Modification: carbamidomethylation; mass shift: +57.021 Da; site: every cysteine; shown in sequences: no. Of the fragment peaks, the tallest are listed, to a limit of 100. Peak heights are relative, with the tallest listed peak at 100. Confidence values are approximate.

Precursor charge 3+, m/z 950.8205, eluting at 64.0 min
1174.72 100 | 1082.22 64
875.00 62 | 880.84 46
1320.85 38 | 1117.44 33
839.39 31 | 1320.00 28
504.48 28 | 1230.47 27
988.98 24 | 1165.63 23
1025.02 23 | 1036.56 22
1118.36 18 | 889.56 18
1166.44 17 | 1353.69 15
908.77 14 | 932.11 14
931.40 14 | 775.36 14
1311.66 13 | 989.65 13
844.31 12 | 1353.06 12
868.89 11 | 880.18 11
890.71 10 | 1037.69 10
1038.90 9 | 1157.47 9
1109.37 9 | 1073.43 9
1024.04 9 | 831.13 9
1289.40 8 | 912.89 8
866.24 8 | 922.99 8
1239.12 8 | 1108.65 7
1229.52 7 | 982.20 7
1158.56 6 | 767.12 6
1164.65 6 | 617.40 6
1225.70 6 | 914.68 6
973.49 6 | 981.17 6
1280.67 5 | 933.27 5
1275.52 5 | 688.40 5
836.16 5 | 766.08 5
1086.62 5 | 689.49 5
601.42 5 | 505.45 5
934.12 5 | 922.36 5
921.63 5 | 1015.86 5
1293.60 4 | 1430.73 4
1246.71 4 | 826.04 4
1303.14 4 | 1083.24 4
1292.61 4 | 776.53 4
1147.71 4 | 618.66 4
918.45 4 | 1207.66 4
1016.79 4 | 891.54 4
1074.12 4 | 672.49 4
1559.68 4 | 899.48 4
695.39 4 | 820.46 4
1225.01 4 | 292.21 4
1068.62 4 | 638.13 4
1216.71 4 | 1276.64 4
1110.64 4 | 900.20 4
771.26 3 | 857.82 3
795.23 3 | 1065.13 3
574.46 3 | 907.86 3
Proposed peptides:
#1 VLYQNADADIAKQQQQFNSAITQGAK | 50%
#2 VIYQNADADIAKQQQQFNSAITQGAK | 50%
The I/L forms fit the peaks equally well.
What each peak is for the leading candidate:
* 504.48 = y5 or b4
* 601.42 = b5-17
* 617.40 = y6
* 672.49 = b6-17
* 688.40 = y7
* 775.36 = y8 or y14^2
* 839.39 = y15^2
* 844.31 = b15^2
* 880.18 = y24^3
* 889.56 = y9
* 890.71 = y9+i
* 931.40 = y17^2
* 988.98 = y18^2
* 1024.04 = y19^2
* 1036.56 = y10
* 1037.69 = y10+i
* 1086.62 = b10-17
* 1117.44 = y21^2 or b20^2
* 1157.47 = b11-17
* 1158.56 = b11-17+i
* 1164.65 = y11
* 1292.61 = y12
* 1320.00 = y24^2
* 1353.06 = b25^2
* 1430.73 = b13

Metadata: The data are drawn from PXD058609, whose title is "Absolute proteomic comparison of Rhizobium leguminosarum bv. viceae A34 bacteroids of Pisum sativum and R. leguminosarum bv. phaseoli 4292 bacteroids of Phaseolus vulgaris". Bacteroids purified from nodules, proteins acetone-precipitated, reduced, alkylated, digested with trypsin/Lys-C, spiked with Hi3 Phos B standard; nanoACQUITY UPLC 100 min gradient, LTQ-Orbitrap. Sample details: material: root nodule bacteroids. The protease used was trypsin. Fragmentation was carried out by CID, with LTQ Orbitrap as the instrument. Fragment tolerance: 0.5 m/z.